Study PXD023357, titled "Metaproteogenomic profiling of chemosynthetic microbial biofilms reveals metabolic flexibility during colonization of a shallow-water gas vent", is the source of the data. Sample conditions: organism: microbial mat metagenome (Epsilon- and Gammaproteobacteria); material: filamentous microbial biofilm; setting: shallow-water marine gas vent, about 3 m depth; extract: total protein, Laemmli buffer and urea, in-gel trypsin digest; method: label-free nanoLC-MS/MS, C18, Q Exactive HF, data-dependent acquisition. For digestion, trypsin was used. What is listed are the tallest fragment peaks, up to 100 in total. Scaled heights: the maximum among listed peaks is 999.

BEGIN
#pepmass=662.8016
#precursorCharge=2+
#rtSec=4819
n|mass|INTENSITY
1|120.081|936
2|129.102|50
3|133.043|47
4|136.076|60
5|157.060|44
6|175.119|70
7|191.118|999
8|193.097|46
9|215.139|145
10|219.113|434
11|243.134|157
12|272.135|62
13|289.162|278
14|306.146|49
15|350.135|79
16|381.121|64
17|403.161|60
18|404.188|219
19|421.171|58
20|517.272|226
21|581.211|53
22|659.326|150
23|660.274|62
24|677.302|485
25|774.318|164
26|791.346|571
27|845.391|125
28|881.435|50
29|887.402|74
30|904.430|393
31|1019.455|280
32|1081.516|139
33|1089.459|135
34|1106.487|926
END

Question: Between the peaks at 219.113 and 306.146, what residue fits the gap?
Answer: gap=87.033; residue=serine (S); residue mass=87.032

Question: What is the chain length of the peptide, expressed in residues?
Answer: The peptide has 11 residues.

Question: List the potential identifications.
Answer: AFSDLNC[Carbamidomethyl]LDRN (near certain)

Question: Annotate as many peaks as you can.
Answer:
| m/z | ion |
|---|---|
| 289.162 | y(2) |
| 404.188 | y(3) |
| 517.272 | y(4) |
| 677.302 | y(5) |
| 791.346 | y(6) |
| 904.430 | y(7) |
| 1019.455 | y(8) |
| 1106.487 | y(9) |
| 219.113 | b(2) |
| 306.146 | b(3) |
| 421.171 | b(4) |
| 272.135 | y(2)-NH3 |
| 660.274 | y(5)-NH3 |
| 774.318 | y(6)-NH3 |
| 887.402 | y(7)-NH3 |
| 1089.459 | y(9)-NH3 |
| 403.161 | b(4)-H2O |
| 191.118 | a(2) |
| 350.135 | internal-FSD |
| 120.081 | immonium F |
| 133.043 | immonium C(cam) |

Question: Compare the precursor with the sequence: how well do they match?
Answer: From the calculated m/z, 662.8012, an error of +0.7 ppm follows.

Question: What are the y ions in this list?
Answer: y2, y3, y4, y5, y6, y7, y8 and y9.